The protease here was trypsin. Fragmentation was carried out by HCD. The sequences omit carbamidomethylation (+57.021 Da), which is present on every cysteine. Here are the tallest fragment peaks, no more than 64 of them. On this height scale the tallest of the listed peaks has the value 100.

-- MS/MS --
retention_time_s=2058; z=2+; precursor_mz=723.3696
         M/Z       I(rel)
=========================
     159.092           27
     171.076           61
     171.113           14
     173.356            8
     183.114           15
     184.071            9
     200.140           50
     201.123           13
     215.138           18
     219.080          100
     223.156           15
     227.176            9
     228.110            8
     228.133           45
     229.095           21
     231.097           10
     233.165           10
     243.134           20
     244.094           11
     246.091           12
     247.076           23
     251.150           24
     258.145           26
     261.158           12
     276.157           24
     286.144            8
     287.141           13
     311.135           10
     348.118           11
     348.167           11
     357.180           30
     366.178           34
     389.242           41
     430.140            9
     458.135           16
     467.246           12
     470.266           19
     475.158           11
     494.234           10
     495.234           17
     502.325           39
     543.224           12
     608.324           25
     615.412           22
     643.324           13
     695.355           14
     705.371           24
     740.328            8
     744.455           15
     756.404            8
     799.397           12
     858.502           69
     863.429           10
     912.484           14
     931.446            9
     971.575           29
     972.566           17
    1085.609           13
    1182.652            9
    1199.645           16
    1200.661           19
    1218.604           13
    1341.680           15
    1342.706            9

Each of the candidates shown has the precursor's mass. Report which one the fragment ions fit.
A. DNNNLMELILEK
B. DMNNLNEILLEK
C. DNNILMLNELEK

B: DMNNLNEILLEK. Matching the b and y ions to the spectrum gives 5 for A, 10 for B and 2 for C.

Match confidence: near certain
Peak assignments: y2 276.157; y3 389.242; y4 502.325; y5 615.412; y6 744.455; y7 858.502; y8 971.575; y9 1085.609; b2 247.076; b4 475.158; y2-H2O 258.145; y10-NH3 1182.652; b4-NH3 458.135; a2 219.080; int(LNE) 357.180; int(LNEI) 470.266